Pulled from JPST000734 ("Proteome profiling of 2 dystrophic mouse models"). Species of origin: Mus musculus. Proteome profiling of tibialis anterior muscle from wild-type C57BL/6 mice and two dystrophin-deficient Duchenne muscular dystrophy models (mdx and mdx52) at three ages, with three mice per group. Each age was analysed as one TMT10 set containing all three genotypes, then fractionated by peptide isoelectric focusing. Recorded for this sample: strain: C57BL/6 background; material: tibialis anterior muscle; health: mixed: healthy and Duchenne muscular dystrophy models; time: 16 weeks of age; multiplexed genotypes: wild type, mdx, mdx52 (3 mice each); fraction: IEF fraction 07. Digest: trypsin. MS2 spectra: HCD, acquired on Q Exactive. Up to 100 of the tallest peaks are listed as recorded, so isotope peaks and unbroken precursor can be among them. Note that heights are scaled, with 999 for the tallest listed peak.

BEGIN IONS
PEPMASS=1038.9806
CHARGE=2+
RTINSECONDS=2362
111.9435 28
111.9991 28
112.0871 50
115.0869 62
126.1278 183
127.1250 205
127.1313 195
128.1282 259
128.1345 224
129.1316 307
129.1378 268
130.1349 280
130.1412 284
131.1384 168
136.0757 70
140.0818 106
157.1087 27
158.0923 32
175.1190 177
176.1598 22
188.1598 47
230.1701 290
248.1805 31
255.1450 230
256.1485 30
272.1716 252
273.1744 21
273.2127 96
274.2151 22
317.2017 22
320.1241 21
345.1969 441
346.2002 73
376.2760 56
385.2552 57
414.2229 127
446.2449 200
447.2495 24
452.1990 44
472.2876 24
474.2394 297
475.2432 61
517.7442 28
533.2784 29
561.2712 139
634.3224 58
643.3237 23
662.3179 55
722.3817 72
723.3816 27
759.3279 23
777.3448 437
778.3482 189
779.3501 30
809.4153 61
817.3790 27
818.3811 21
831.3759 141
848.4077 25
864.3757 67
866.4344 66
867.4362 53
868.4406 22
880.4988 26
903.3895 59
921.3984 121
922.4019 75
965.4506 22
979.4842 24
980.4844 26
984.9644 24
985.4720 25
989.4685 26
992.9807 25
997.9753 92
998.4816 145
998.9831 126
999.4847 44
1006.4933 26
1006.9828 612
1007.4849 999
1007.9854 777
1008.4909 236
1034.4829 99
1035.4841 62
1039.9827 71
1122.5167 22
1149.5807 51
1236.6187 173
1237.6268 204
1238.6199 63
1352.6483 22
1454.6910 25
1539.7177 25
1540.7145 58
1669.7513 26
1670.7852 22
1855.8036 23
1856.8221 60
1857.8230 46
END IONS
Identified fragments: y1 = 175.12 | y2 = 272.17 | y3 = 385.26 | y4 = 472.29 | y6 = 722.38 | y7 = 809.42 | b1 = 345.20 | b2 = 474.24 | b3 = 561.27 | b4 = 662.32 | b5 = 777.34 | b6 = 864.38 | b7 = 921.40 | b8 = 1034.48 | y1-H2O = 157.11 | y1-NH3 = 158.09 | y2-NH3 = 255.15 | y9-CH4SO = 979.48 | y12-CH4SO = 1236.62 | y15-CH4SO = 1539.72 | b5-H2O = 759.33 | b7-H2O = 903.39 | a1 = 317.20 | a2 = 446.24 | a3 = 533.28 | a4 = 634.32 | a8 = 1006.49 | precursor-CH4SO 2+ = 1006.98 | R-NH3 immonium = 112.09 | Y immonium = 136.08 | whole tag = 230.17 | tag reporter = 126.13 | tag reporter = 127.13 | tag reporter = 127.13 | tag reporter = 128.13 | tag reporter = 128.13 | tag reporter = 129.13 | tag reporter = 129.14 | tag reporter = 130.13 | tag reporter = 130.14 | tag reporter = 131.14 | y2-NH3 13C = 256.15 | y2 13C = 273.17 | b1 13C = 346.20 | a2 13C = 447.25 | b2 13C = 475.24 | y6 13C = 723.38 | b5 13C = 778.35 | b5 13C2 = 779.35 | b7 13C = 922.40 | y9-CH4SO 13C = 980.48 | precursor-CH4SO 2+ 13C = 1007.48 | precursor-CH4SO 2+ 13C2 = 1007.99 | precursor-CH4SO 2+ 13C3 = 1008.49 | b8 13C = 1035.48 | y12-CH4SO 13C = 1237.63 | y12-CH4SO 13C2 = 1238.62
Peptide call: [TMT6plex]-DESTDSGLSM[Oxidation]SSYSIPR - 99%
Modifications: a TMT 6/10/11-plex tag on the N-terminus and oxidation on M10
Chemical formula: C82[13C]4H138N21[15N]O35S
Calculated mass: 2075.9520 Da
Precursor error: -2.6 ppm
Explained intensity: 82%
Backbone bonds with an ion: 14 of 16
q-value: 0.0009
Source protein: Transcriptional coactivator YAP1 (Yap1, P46938)
Order taken from the database: S9-M10, S12-Y13